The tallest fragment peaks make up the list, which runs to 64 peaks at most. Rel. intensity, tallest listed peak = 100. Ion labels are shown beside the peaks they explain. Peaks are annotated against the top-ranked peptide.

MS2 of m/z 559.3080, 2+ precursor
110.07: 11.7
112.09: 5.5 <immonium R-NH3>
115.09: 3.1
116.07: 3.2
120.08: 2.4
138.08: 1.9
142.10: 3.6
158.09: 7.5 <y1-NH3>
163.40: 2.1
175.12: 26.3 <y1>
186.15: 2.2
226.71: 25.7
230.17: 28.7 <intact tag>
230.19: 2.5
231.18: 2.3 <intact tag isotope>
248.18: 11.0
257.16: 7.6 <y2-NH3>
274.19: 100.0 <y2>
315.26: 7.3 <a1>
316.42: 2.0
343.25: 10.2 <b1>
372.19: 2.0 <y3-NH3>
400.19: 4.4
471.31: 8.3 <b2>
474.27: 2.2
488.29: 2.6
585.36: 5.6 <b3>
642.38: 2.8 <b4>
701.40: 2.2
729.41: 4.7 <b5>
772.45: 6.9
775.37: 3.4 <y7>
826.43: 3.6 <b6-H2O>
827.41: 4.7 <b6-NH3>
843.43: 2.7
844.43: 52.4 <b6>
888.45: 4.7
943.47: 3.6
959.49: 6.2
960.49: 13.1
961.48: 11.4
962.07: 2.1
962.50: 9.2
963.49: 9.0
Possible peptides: {"[TMT6plex]-LQNGSDVR": "confident, 99%"}
Modifications: a TMT 6/10/11-plex tag on the N-terminus | Molecular formula: C43[13C]4H81N14[15N]O16 | Monoisotopic mass: 1116.6090 Da | Error: -6.8 ppm | Bonds covered: 7 of 7 | Neutral mass: 1116.601 Da | Residues the ladder does not order: none

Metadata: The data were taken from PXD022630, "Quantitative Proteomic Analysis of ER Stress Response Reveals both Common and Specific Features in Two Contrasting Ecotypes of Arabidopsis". Derived from Arabidopsis thaliana. Recorded for this sample: material: whole seedlings. Digestion enzyme: trypsin. Instrument used: Q Exactive. Fragmentation used: HCD.